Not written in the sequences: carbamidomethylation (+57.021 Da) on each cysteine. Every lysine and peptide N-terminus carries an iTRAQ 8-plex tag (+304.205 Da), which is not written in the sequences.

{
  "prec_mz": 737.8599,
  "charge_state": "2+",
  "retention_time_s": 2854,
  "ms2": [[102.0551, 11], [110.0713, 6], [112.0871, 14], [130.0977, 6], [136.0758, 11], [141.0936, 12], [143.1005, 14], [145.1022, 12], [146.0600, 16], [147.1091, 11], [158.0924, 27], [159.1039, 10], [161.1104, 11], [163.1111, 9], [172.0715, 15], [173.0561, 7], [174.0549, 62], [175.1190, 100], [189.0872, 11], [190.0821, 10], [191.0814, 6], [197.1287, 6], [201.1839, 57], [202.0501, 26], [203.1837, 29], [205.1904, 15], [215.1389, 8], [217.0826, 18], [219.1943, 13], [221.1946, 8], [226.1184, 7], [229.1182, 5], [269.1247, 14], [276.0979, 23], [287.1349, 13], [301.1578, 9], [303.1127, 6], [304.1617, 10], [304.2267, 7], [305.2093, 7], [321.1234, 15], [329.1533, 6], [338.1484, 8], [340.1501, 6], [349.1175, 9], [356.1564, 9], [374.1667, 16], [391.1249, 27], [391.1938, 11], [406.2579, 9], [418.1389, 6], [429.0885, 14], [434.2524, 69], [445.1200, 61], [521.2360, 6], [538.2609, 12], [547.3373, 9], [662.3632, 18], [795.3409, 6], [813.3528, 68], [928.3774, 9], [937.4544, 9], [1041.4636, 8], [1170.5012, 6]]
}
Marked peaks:
102.0551: E immonium
112.0871: R-NH3 immonium
158.0924: y1-NH3
175.1190: y1
287.1349: y2-NH3
304.1617: y2
305.2093: whole tag
374.1667: y3-NH3
391.1249: DGW[Dioxidation] internal
391.1938: y3
406.2579: a1
434.2524: b1
521.2360: y8++
538.2609: y4
547.3373: b2
662.3632: b3
795.3409: y6-H2O
813.3528: y6
928.3774: y7
937.4544: b5
1041.4636: y8
Suggested sequence: EIDGW[Dioxidation]FSER
Certainty: strong, 90%
Also possible: none
Molecular formula: C58[13C]7H95N16[15N]O22 | Precursor error: +0.7 ppm | Cleavages seen: 7 of 8 | From protein: Zinc fingers and homeoboxes protein 3 (Zhx3, Q80Z36) | Position in protein: 648-656 | Measured neutral mass: 1473.705 Da

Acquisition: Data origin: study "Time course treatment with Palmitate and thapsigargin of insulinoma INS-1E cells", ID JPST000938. Derived from Rattus rattus. Recorded for this sample: material: INS-1E insulinoma cells; strain: INS-1E. Proteolysis was carried out with trypsin. Spectra were acquired by HCD fragmentation; the instrument was LTQ Orbitrap Velos.